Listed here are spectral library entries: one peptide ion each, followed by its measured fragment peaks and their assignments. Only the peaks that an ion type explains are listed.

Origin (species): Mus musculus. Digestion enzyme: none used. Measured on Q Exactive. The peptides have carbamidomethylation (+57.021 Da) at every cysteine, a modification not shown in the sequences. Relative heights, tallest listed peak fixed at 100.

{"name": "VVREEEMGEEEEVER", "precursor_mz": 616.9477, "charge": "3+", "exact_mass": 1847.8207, "peakList": {"102.054": [39, "Imm-E"], "104.053": [35, "Imm-M"], "159.076": [16, "internal GE-CO"], "175.119": [27, "y(1)+"], "187.071": [17, "internal GE"], "231.097": [7, "internal EE-CO"], "241.081": [14, "internal EE-H2O"], "259.091": [13, "internal EE"], "304.161": [36, "y(2)+"], "316.115": [11, "internal GEE"], "403.229": [37, "y(3)+"], "532.275": [46, "y(4)+"], "613.325": [28, "b(5)+"], "661.307": [82, "y(5)+"], "714.371": [15, "a(6)+"], "742.373": [100, "b(6)+"], "772.335": [19, "y(6)-H2O+"], "790.355": [52, "y(6)+"], "873.404": [45, "b(7)+"], "930.420": [42, "b(8)+"], "976.418": [49, "y(8)+"], "1031.472": [19, "a(9)+"], "1059.466": [14, "b(9)+"]}}
Est. probability: 99%

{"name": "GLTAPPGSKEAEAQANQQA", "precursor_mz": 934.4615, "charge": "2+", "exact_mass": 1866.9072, "peakList": {"143.117": [8, "a(2)+"], "155.081": [6, "internal PG"], "171.112": [11, "b(2)+"], "200.103": [21, "y(2)-H2O+"], "201.087": [18, "y(2)-NH3+"], "218.113": [18, "y(2)+"], "243.108": [10, "internal NQ"], "254.149": [51, "b(3)-H2O+"], "257.124": [6, "internal QQ"], "272.160": [28, "b(3)+"], "314.144": [8, "internal QAN"], "325.186": [41, "b(4)-H2O+"], "328.161": [14, "y(3)-H2O+"], "329.144": [14, "y(3)-NH3+"], "343.197": [9, "b(4)+"], "346.171": [9, "y(3)+"], "371.166": [10, "internal NQQ"], "422.239": [6, "b(5)-H2O+"], "442.203": [6, "y(4)-H2O+"], "443.187": [6, "y(4)-NH3+"], "460.212": [7, "y(4)+"], "467.260": [9, "internal PPGSK"], "531.252": [5, "y(5)+"], "881.426": [5, "b(18)-NH3++"], "1009.529": [5, "b(11)+"], "1138.571": [9, "b(12)+"], "1209.603": [8, "b(13)+"], "1337.665": [14, "b(14)+"], "1408.703": [18, "b(15)+"], "1428.658": [7, "y(14)+"], "1508.702": [46, "y(15)-NH3+"], "1522.750": [10, "b(16)+"], "1525.728": [100, "y(15)+"], "1650.806": [20, "b(17)+"], "1778.864": [8, "b(18)+"]}}
Est. probability: 99%

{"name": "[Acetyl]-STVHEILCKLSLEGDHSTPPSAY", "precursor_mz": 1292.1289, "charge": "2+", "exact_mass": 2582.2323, "peakList": {"110.071": [16, "Imm-H"], "136.075": [6, "Imm-Y"], "182.081": [3, "y(1)+"], "185.092": [3, "internal PS"], "195.112": [3, "internal PP"], "201.123": [3, "internal TV"], "213.086": [4, "b(2)-H2O+"], "267.109": [3, "internal HE"], "282.144": [4, "internal PPS"], "353.181": [5, "internal PPSA"], "437.203": [11, "y(4)+"], "467.224": [13, "b(4)+"], "534.255": [100, "y(5)+"], "596.266": [26, "b(5)+"], "635.298": [4, "y(6)+"], "709.350": [19, "b(6)+"], "822.439": [8, "b(7)+"], "859.389": [6, "y(8)+"], "982.458": [4, "b(8)+"], "1157.562": [5, "b(21)-NH3++"], "2031.983": [7, "b(18)-H2O+"], "2032.946": [9, "b(18)-NH3+"], "2049.989": [23, "b(18)+"]}}
Est. probability: 99%